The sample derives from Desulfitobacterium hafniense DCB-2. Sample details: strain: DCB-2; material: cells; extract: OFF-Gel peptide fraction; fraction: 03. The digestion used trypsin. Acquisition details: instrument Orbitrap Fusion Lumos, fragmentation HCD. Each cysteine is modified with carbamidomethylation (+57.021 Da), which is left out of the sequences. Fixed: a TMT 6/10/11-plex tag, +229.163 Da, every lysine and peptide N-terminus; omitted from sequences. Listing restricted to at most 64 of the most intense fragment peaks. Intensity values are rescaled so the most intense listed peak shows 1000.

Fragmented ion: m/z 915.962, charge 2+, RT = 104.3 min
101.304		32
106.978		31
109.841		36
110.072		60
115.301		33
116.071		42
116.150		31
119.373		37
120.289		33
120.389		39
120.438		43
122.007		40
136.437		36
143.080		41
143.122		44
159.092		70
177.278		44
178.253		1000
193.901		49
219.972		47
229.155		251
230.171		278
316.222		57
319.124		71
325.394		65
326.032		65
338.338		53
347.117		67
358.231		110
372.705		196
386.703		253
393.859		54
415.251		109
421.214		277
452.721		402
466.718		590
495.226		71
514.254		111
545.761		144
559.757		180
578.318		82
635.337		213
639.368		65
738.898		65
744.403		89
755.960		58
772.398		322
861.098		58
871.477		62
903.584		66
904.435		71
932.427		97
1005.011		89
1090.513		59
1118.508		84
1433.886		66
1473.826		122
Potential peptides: {"GQYGHCWIEIEPL": 0.99}
Modified residues: only the fixed ones
Molecular formula: C81[13C]4H124N19[15N]O23S
Monoisotopic mass: 1829.8973 Da
Share of listed intensity explained: 37%
Bonds covered: 7 of 12
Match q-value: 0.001
Protein match: Elongation factor G (fusA, B8G1W3)
Position in protein: 503-515
Organism: Desulfitobacterium hafniense
Precursor neutral mass: 1829.909 Da
Peptide ends: one end was not made by the enzyme
Identified fragments:
101.304		32 <unassigned>
106.978		31 <unassigned>
109.841		36 <unassigned>
110.072		60 <Imm-H>
115.301		33 <unassigned>
116.071		42 <unassigned>
116.150		31 <unassigned>
119.373		37 <unassigned>
120.289		33 <unassigned>
120.389		39 <unassigned>
120.438		43 <unassigned>
122.007		40 <unassigned>
136.437		36 <unassigned>
143.080		41 <unassigned>
143.122		44 <unassigned>
159.092		70 <Imm-W>
177.278		44 <unassigned>
178.253		1000 <unassigned>
193.901		49 <unassigned>
219.972		47 <unassigned>
229.155		251 <y_2>
230.171		278 <tag ion>
316.222		57 <unassigned>
319.124		71 <unassigned>
325.394		65 <unassigned>
326.032		65 <unassigned>
338.338		53 <unassigned>
347.117		67 <unassigned>
358.231		110 <unassigned>
372.705		196 <unassigned>
386.703		253 <unassigned>
393.859		54 <unassigned>
415.251		109 <b_2>
421.214		277 <unassigned>
452.721		402 <unassigned>
466.718		590 <b_6++>
495.226		71 <unassigned>
514.254		111 <unassigned>
545.761		144 <unassigned>
559.757		180 <b_7++>
578.318		82 <b_3>
635.337		213 <b_4>
639.368		65 <unassigned>
738.898		65 <unassigned>
744.403		89 <a_5>
755.960		58 <unassigned>
772.398		322 <b_5>
861.098		58 <unassigned>
871.477		62 <unassigned>
903.584		66 <unassigned>
904.435		71 <a_6>
932.427		97 <b_6>
1005.011		89 <unassigned>
1090.513		59 <a_7>
1118.508		84 <b_7>
1433.886		66 <unassigned>
1473.826		122 <unassigned>